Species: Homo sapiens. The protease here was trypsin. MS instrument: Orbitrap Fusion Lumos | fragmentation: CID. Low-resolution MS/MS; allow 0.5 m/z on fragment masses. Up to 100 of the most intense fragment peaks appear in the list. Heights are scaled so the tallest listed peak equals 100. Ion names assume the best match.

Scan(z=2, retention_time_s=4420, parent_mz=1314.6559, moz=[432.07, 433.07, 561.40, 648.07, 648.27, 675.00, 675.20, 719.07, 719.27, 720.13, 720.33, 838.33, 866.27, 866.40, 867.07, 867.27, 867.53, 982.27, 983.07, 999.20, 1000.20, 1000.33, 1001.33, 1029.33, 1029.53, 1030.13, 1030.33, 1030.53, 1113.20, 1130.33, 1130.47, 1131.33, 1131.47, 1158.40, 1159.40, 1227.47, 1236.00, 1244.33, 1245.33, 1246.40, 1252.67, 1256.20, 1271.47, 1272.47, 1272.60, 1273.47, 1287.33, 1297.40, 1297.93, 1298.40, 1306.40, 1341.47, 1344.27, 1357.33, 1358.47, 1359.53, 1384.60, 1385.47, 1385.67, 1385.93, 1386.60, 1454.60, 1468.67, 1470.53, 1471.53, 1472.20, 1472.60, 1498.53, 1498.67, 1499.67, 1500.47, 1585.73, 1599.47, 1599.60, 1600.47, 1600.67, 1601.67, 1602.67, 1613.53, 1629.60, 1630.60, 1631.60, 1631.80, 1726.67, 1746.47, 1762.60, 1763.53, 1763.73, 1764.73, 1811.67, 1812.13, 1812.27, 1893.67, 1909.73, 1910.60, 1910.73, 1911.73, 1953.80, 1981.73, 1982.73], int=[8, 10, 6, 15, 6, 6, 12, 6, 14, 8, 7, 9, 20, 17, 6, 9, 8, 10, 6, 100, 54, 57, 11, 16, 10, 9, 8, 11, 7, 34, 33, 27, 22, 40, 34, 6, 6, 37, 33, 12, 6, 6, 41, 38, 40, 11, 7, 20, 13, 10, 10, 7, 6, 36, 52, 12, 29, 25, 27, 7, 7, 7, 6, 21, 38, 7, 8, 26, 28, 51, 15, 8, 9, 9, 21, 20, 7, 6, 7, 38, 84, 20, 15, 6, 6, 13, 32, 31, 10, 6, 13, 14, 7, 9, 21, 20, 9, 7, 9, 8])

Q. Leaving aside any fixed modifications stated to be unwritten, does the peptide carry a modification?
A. Reportable modification: yes; a TMTpro tag on the N-terminus.

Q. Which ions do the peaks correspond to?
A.
432.07 → y3 +EQR
675.20 → y5 +NE
999.20 → y8 +PNL
1130.33 → y9 +M
1244.33 → y10 +N
1357.33 → y11 +L
1470.53 → y12 +I
1599.60 → y13 +E
1762.60 → y14 +Y
1909.73 → y15 +F
433.07 → b1 +(tmtpro)-Q
648.07 → b3 +QS
719.27 → b4 +A
866.27 → b5 +F
1029.33 → b6 +Y
1158.40 → b7 +E
1271.47 → b8 +I
1384.60 → b9 +L
1498.67 → b10 +N
1629.60 → b11 +M
1726.67 → b12 +P
1953.80 → b14 +NL
1113.20 → y9-NH3
1227.47 → y10-NH3
838.33 → a5
720.13 → b4 iso1
1000.20 → y8 iso1
1159.40 → b7 iso1
1245.33 → y10 iso1
1272.47 → b8 iso1
1385.47 → b9 iso1

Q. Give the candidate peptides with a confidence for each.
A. (tmtpro)-QQSAFYEILNMPNLNEEQR (very high, 99%)

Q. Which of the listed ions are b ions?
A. b1, b3, b4, b5, b6, b7, b8, b9, b10, b11, b12 and b14.

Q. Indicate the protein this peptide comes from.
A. Immunoglobulin G-binding protein A (spa, P38507, Staphylococcus aureus), residues 104 to 122.

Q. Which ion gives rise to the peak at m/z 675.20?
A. m/z 675.20 = y5; the last 5 residues (NEEQR), charge 1+.

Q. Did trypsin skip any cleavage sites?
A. None were missed.